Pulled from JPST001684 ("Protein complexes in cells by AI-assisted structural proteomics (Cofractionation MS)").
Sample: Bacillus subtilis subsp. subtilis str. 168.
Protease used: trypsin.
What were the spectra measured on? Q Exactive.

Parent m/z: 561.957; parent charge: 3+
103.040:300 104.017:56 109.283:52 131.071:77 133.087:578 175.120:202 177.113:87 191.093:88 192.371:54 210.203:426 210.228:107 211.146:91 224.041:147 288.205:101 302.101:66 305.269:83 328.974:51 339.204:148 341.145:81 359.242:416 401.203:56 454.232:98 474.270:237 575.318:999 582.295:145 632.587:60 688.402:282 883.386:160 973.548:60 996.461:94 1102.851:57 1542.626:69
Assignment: AGDPLQEGDIITDAIR (near certain)
PTMs: none | Molecular formula: C71H118N20O27 | Theoretical neutral mass: 1682.8475 Da | Matched intensity: 59% | Backbone bonds with an ion: 11 of 15 | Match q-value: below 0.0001 | Source protein: Putative sensory transducer protein YfmS (yfmS, O06477) | Residues: 58-73 | Observed mass: 1682.849 Da | Stretches of unproven order: A1-P4, G8-D9
What each peak is:
y5: 575.318
y3: 359.242
y6: 688.402
y4: 474.270
y1: 175.120
b9: 883.386
int. PLQ: 339.204
b6: 582.295
y2: 288.205
b5: 454.232
b10: 996.461
int. PL: 211.146
b4: 341.145
int. EGD: 302.101
y9: 973.548
int. ITDA: 401.203